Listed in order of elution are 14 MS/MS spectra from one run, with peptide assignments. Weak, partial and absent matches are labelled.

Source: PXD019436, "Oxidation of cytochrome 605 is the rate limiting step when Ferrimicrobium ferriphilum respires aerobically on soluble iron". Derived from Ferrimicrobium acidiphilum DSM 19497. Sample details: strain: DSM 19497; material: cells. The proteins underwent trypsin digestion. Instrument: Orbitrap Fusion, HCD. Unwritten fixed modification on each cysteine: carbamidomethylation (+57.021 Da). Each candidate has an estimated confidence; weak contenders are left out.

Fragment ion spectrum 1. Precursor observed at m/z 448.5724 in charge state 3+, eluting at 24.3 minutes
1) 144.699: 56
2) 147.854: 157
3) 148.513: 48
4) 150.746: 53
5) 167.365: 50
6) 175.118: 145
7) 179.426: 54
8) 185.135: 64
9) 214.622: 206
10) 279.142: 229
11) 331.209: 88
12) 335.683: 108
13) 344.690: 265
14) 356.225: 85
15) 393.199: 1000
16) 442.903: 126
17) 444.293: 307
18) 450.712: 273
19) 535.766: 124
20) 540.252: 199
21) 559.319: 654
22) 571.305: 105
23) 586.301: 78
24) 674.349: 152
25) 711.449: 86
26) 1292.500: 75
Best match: RRDELN[Deamidated]DLGVR, 99%
Theoretical neutral mass: 1342.6953 Da | Matched intensity: 75% | Cleavages seen: 8 of 10 | Taxon: Ferrimicrobium acidiphilum | Neutral mass: 1342.695 Da
Peak labels: 393.199: b6(2+), 559.319: y5, 444.293: y4, 450.712: b7(2+), 279.142: b4(2+), 214.622: b3(2+), 540.252: b4-17, 674.349: y6, 175.118: y1, 442.903: precursor-17(3+), 535.766: b9(2+), 335.683: b5(2+), 331.209: y3

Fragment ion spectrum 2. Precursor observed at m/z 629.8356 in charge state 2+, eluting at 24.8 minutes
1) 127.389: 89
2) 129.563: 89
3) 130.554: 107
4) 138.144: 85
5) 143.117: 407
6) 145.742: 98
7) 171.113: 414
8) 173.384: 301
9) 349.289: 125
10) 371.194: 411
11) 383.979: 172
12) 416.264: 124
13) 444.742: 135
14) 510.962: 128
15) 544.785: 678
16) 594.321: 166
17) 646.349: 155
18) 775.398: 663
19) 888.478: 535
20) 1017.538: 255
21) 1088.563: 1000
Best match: AVAEIEEVKN[Deamidated]R, 85% / anything else, 15%
Theoretical neutral mass: 1257.6565 Da | Matched intensity: 79% | Cleavages seen: 6 of 10 | Taxon: Ferrimicrobium acidiphilum | Neutral mass: 1257.657 Da
Peak labels: 1088.563: y9, 544.785: y9(2+), 775.398: y6, 888.478: y7, 171.113: b2, 371.194: b4, 143.117: a2, 1017.538: y8, 594.321: y10(2+), 646.349: y5, 444.742: y7(2+)

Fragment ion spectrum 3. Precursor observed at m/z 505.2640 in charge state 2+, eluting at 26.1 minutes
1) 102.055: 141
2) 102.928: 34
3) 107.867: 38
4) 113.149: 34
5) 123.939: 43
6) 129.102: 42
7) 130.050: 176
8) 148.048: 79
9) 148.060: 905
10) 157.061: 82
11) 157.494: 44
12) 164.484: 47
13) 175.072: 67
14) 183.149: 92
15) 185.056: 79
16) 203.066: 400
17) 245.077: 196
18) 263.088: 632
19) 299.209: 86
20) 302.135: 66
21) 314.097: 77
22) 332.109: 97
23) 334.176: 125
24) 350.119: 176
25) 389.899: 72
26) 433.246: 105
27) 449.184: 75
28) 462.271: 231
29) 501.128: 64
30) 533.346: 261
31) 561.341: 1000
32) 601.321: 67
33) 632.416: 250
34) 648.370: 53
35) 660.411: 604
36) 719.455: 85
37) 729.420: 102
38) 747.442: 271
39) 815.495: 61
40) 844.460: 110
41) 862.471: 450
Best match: KGLYVVSDE, 99%
Theoretical neutral mass: 1008.5128 Da | Matched intensity: 85% | Cleavages seen: 6 of 8 | Taxon: Ferrimicrobium acidiphilum | Neutral mass: 1008.513 Da
Peak labels: 561.341: b5, 148.060: y1, 263.088: y2, 660.411: b6, 862.471: b8, 203.066: int SD, 747.442: b7, 533.346: a5, 632.416: a6, 462.271: b4, 245.077: y2-18, 130.050: y1-18, 350.119: y3, 102.055: immonium E, 334.176: int GLY, 844.460: b8-18, 433.246: int GLYV, 332.109: y3-18, 299.209: b3, 185.056: int SD-18, 449.184: y4, 175.072: int SD-28, 302.135: int VSD

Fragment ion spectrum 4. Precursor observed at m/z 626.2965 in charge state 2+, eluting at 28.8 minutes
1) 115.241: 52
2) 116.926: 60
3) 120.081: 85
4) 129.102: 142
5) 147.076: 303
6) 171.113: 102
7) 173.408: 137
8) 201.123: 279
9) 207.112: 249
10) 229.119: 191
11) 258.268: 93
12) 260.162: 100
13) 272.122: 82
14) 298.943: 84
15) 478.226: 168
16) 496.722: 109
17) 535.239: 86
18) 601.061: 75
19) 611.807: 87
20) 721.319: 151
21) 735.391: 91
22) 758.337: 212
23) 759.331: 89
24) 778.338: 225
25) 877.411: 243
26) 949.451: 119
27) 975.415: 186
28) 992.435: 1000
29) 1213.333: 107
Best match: SFKDNEGVDLGA, 99%
Theoretical neutral mass: 1250.5779 Da | Matched intensity: 69% | Cleavages seen: 6 of 11 | Taxon: Ferrimicrobium acidiphilum | Neutral mass: 1250.578 Da
Peak labels: 992.435: b9, 147.076: y2, 201.123: int DL-28, 207.112: a2, 877.411: b8, 778.338: b7, 229.119: int DL, 975.415: b9-17, 478.226: b4, 721.319: b6, 496.722: b9(2+), 171.113: int LG, 260.162: y3, 120.081: immonium F

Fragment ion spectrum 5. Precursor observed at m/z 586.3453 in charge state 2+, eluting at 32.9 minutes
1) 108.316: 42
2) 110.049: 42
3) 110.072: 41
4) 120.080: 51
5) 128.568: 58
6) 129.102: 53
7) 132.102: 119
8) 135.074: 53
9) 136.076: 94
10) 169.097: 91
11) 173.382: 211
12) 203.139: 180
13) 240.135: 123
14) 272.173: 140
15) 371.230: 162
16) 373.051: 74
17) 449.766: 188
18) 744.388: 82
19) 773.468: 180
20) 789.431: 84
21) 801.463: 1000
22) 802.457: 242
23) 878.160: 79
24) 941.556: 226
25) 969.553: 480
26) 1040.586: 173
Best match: SLLRPAYPAAL, 80% / anything else, 20%
Neutral mass: 1170.676 Da
Peak labels: 801.463: b7, 969.553: b9, 941.556: a9, 449.766: b8(2+), 203.139: y2, 773.468: a7, 1040.586: b10, 371.230: y4, 240.135: int PAA, 132.102: y1, 136.076: immonium Y, 169.097: int PA

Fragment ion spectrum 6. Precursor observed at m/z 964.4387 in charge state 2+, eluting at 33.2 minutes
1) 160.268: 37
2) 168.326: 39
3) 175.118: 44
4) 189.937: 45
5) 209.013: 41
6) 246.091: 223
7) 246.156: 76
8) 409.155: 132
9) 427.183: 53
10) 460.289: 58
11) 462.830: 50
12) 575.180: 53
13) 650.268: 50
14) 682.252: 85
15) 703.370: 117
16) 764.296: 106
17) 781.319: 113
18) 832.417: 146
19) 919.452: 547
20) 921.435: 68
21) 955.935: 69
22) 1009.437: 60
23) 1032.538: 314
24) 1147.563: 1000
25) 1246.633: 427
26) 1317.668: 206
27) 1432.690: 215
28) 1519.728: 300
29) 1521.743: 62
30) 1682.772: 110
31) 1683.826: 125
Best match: MNYSDAVDLSENQ[Deamidated]TLAR, 60% / MNYSDAVDLSEN[Deamidated]QTLAR, 35%
Same sequence; the site is what is uncertain.
Taxon: Ferrimicrobium acidiphilum | Neutral mass: 1926.863 Da
Peak labels under the best match: 1147.563: y10, 919.452: y8, 1246.633: y11, 1032.538: y9, 1519.728: y14, 246.091: b2, 1432.690: y13, 1317.668: y12, 832.417: y7, 409.155: b3, 703.370: y6, 781.319: b7, 1682.772: y15, 764.296: b7-17, 682.252: b6, 246.156: y2, 955.935: precursor-17(2+), 1009.437: b9, 460.289: y4, 175.118: y1

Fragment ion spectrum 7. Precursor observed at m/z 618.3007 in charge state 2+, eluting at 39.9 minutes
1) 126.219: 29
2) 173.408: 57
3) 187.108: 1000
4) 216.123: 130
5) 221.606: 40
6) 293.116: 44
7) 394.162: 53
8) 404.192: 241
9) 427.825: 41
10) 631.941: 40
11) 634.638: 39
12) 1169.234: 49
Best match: YETWLEAGVPA, 75% / anything else, 25%
Neutral mass: 1234.587 Da
Peak labels: 187.108: y2, 394.162: b3, 293.116: b2

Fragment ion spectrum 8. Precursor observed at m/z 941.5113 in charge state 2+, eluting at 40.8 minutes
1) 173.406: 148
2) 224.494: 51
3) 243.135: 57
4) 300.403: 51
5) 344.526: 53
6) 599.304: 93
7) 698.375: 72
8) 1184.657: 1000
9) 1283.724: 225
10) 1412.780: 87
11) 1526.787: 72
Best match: ELINEVPEEVTVIELR, 90%
Theoretical neutral mass: 1881.0095 Da | Matched intensity: 80% | Cleavages seen: 4 of 15 | Taxon: Ferrimicrobium acidiphilum | Neutral mass: 1881.008 Da
Peak labels: 1184.657: y10, 1283.724: y11, 599.304: b5, 1412.780: y12, 698.375: b6, 243.135: b2

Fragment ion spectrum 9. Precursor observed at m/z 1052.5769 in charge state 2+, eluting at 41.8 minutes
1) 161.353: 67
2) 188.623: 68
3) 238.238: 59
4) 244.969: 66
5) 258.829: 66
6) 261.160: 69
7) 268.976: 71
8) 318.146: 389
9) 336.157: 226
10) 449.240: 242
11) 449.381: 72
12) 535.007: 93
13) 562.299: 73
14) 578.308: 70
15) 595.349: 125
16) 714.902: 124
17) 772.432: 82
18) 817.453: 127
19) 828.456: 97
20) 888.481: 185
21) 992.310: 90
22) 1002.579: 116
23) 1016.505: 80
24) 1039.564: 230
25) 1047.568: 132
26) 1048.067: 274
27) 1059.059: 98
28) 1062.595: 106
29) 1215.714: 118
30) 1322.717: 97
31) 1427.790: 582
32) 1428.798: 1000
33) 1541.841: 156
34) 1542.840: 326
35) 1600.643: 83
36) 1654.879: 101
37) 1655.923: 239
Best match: STFILNPDLTIAHALYSVK as its M+1 isotope, 80% / STFILN[Deamidated]PDLTIAHALYSVK, 10%
Deamidation and a 13C precursor both add about 1 Da.
Taxon: Ferrimicrobium acidiphilum | Neutral mass: 2103.139 Da (M+1 peak)
Peak labels under the best match: 1428.798: y13 iso1, 1427.790: y13, 318.146: b3-18, 1542.840: y14 iso1, 449.240: b4, 336.157: b3, 888.481: y8, 1541.841: y14, 817.453: y7, 1215.714: y11

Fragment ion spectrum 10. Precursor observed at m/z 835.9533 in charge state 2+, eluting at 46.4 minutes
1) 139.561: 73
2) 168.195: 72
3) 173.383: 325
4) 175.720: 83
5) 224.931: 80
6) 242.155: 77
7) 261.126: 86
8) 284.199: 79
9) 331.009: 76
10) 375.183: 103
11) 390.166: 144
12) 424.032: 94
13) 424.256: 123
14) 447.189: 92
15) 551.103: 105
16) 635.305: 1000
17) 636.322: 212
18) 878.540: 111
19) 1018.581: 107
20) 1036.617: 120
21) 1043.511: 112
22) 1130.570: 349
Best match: VALVSAPDLGLPYEGGL, 85% / anything else, 15%
Theoretical neutral mass: 1669.8927 Da | Matched intensity: 57% | Cleavages seen: 4 of 16 | Taxon: Ferrimicrobium acidiphilum | Neutral mass: 1669.892 Da
Peak labels: 635.305: y6, 1130.570: y11, 390.166: int PYE, 1036.617: b11, 1018.581: b11-18, 375.183: y4, 447.189: int PYEG, 261.126: int PY, 284.199: b3

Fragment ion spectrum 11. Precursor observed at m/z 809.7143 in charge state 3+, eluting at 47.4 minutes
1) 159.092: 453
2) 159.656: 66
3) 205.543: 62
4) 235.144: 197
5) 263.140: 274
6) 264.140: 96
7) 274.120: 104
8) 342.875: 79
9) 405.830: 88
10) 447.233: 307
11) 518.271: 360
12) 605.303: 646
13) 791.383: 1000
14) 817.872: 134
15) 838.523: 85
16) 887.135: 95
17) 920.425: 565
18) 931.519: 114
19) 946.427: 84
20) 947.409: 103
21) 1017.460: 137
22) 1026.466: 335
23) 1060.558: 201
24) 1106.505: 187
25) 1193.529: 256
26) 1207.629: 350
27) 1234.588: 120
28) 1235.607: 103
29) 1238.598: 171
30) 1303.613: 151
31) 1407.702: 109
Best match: VYLPFSSPEDVSWEWSASANR, 90%
Theoretical neutral mass: 2426.1179 Da | Matched intensity: 69% | Cleavages seen: 9 of 20 | Taxon: Ferrimicrobium acidiphilum | Neutral mass: 2426.121 Da
Peak labels: 791.383: y7, 605.303: y6, 920.425: y8, 159.092: immonium W, 518.271: y5, 1026.466: y18(2+), 447.233: y4, 263.140: b2, 1193.529: y10, 235.144: a2, 1106.505: y9, 1017.460: y18-18(2+), 274.120: int SW

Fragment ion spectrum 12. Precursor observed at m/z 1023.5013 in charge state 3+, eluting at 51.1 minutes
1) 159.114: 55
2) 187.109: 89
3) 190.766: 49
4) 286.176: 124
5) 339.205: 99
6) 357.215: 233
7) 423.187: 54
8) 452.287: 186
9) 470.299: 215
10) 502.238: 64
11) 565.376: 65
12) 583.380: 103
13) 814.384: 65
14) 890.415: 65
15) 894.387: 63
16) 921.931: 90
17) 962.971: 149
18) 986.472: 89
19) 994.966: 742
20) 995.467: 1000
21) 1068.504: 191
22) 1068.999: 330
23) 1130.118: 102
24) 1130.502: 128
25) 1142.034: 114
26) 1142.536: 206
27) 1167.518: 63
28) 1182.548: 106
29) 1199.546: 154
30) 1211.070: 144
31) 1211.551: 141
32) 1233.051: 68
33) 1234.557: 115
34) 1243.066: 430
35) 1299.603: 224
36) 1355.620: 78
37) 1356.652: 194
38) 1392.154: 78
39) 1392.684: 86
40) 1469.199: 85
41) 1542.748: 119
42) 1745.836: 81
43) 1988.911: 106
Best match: SVVALLSDFFPM[Oxidation]TTGELIHVDGGYHAFGA as its M+1 isotope, 95% / SVVALLSDFFP[Oxidation]MTTGELIHVDGGYHAFGA as its M+1 isotope, 5%
Same sequence; the site is what is uncertain.
Theoretical neutral mass: 3066.4797 Da | Matched intensity: 77% | Cleavages seen: 13 of 28 | Taxon: Ferrimicrobium acidiphilum | Neutral mass: 3067.482 Da (M+1 peak)
Peak labels under the best match: 995.467: y19(2+) iso1, 994.966: y19(2+), 1243.066: y23(2+), 1068.999: y20(2+) iso1, 357.215: b4, 1299.603: y24(2+), 470.299: b5, 1142.536: y21(2+) iso1, 1068.504: y20(2+), 452.287: b5-18, 1199.546: y22(2+), 962.971: y19-64(2+), 1211.070: y23-64(2+), 1130.502: y11, 286.176: b3, 1542.748: y15, 1142.034: y21(2+), 1988.911: y19, 583.380: b6, 339.205: b4-18, 187.109: b2, 565.376: b6-18, 502.238: y5, 894.387: y9, 159.114: a2

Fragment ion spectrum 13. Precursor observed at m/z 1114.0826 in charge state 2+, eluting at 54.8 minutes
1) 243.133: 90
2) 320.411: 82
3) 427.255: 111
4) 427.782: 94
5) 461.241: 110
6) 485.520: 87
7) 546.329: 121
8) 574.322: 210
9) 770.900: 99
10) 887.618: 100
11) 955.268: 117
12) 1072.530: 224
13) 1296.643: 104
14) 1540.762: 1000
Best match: ELLAFIPGGVSAPWFFPEHL, 90%
Theoretical neutral mass: 2226.1514 Da | Matched intensity: 69% | Cleavages seen: 5 of 19 | Taxon: Ferrimicrobium acidiphilum | Neutral mass: 2226.151 Da
Peak labels: 1540.762: y14, 1072.530: y8, 574.322: b5, 546.329: a5, 427.255: b4, 243.133: b2

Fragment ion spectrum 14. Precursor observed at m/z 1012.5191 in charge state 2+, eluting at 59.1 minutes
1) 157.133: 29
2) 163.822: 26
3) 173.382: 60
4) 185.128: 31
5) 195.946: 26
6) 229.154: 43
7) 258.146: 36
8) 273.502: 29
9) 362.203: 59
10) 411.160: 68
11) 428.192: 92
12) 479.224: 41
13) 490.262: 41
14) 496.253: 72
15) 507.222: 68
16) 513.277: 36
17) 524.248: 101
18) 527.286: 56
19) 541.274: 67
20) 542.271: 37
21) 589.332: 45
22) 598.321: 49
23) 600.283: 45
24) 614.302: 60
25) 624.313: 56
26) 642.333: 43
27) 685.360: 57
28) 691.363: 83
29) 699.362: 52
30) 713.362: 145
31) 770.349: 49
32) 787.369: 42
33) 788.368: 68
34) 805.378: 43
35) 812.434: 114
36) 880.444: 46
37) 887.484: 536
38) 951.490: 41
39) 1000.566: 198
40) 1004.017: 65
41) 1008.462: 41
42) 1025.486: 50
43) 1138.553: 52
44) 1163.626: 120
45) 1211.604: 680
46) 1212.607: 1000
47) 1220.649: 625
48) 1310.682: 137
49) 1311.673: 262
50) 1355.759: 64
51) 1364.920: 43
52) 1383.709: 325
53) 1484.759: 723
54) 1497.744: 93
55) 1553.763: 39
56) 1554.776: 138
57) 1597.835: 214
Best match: AIVDAGWVPYAYQVGQTGK as its M+1 isotope, 98%
Theoretical neutral mass: 2022.0211 Da | Matched intensity: 34% | Cleavages seen: 9 of 18 | Taxon: Ferrimicrobium acidiphilum | Neutral mass: 2023.024 Da (M+1 peak)
Peak labels: 1212.607: y11 iso1, 1211.604: y11, 713.362: b7, 1554.776: y14 iso1, 1310.682: y12, 812.434: b8, 527.286: b6, 880.444: y8, 589.332: y6, 951.490: y9, 490.262: y5, 1553.763: y14, 185.128: b2, 157.133: a2